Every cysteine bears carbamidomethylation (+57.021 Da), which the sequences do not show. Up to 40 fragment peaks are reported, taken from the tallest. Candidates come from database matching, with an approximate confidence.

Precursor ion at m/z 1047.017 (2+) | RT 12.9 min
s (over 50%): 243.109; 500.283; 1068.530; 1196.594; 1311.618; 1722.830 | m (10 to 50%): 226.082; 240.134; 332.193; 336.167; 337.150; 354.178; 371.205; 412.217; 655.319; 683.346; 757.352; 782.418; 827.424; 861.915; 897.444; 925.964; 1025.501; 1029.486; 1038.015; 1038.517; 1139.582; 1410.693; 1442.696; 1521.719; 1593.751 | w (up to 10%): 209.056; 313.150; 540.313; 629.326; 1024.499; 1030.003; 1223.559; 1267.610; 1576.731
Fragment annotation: 226.082 -> b2-NH3, 243.109 -> b2, 313.150 -> int. PSQ, 332.193 -> y3, 354.178 -> b3-NH3, 371.205 -> b3, 412.217 -> int. PSQV, 500.283 -> y5, 629.326 -> y6, 683.346 -> b6, 782.418 -> b7, 827.424 -> y8, 861.915 -> y18++, 897.444 -> b8, 925.964 -> y19++, 1025.501 -> b10, 1038.015 -> prec-H2O++, 1068.530 -> y11, 1196.594 -> y13, 1311.618 -> y14, 1410.693 -> y15, 1521.719 -> y16-NH3, 1576.731 -> b16-NH3, 1593.751 -> b16, 1722.830 -> y18
Peptide: NQKPSQVN[Deamidated]GAPGSPTEPAGQK (99%)
PTMs: deamidation on N8
Matched intensity: 81%
Bond coverage: 10 of 20
Precursor neutral mass: 2092.019 Da
Order not shown by the fragments: N1-Q2, P4-Q6, G9-A10, P11-S13, P14-T15, P17-A18, G19-K21

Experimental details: The sample under study is from Homo sapiens. Experimental condition: run type: fraction series; strain: Hep3B; material: cells; health: hepatocellular carcinoma; method: Q Exactive, data-dependent LC-MS/MS; fraction: fraction 17. Ions fragmented via HCD.